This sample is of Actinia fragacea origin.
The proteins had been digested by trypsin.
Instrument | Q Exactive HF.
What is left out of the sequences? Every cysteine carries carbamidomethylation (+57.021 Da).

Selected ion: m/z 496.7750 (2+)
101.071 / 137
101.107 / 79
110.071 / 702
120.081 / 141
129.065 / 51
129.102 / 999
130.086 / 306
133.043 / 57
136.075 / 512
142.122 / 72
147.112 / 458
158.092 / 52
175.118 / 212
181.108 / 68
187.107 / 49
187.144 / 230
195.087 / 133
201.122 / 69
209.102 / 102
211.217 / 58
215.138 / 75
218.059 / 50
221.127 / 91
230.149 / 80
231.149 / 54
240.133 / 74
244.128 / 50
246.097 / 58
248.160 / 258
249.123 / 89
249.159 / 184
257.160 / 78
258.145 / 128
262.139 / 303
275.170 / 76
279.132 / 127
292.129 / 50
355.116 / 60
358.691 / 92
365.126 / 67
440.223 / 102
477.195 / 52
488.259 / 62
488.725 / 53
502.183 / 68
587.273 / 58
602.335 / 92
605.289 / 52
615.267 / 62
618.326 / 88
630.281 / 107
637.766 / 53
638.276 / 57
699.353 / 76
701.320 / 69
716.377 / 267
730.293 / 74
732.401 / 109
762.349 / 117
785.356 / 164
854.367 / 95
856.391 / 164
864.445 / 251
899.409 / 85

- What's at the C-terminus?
  Lysine [K].

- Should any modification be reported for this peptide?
  No.

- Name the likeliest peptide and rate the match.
  - KFEEALQK (prob. 98%)

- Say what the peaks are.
  147.112 -> y1+ | 275.170 -> y2+ | 230.149 -> y4++ | 864.445 -> y7+ | 605.289 -> b5+ | 129.102 -> y1-H2O+ | 130.086 -> y1-NH3+ | 257.160 -> y2-H2O+ | 258.145 -> y2-NH3+ | 101.107 -> a1+ | 488.259 -> p-NH3++ | 101.071 -> imm(Q) | 120.081 -> imm(F)

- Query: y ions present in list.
  y1, y2, y4 and y7.